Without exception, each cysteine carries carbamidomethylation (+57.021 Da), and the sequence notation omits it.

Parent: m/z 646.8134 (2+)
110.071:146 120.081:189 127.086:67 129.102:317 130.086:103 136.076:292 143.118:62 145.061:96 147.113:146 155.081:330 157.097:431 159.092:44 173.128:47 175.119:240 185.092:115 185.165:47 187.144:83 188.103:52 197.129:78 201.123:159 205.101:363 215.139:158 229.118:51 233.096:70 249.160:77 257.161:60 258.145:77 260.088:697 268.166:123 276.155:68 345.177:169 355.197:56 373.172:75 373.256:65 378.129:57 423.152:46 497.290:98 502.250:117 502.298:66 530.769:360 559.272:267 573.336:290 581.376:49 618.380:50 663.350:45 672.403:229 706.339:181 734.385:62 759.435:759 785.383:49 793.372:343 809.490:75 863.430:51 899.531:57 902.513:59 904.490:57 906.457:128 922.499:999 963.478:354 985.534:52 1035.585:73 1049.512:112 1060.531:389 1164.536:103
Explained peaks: 120.08 (Imm-F), 129.10 (y_1-H2O), 130.09 (y_1-NH3), 147.11 (y_1), 205.10 (a_2), 233.10 (b_2), 258.15 (y_2-H2O), 268.17 (int(PGL)), 276.16 (y_2), 355.20 (int(PGLS)), 502.25 (y_4), 530.77 (y_10++), 559.27 (y_5), 706.34 (y_6), 793.37 (y_7), 906.46 (y_8), 963.48 (y_9), 1060.53 (y_10)
Possible sequences:
- TMPGLSFGPEEK, probability 99%
Modified residues: none
Monoisotopic mass: 1291.6118 Da
Share of listed intensity explained: 34%
Backbone bonds with an ion: 9 of 11
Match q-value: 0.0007
Observed mass: 1291.612 Da

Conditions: The peptides result from digestion with trypsin. Data were collected with HCD fragmentation on Orbitrap Exploris 480.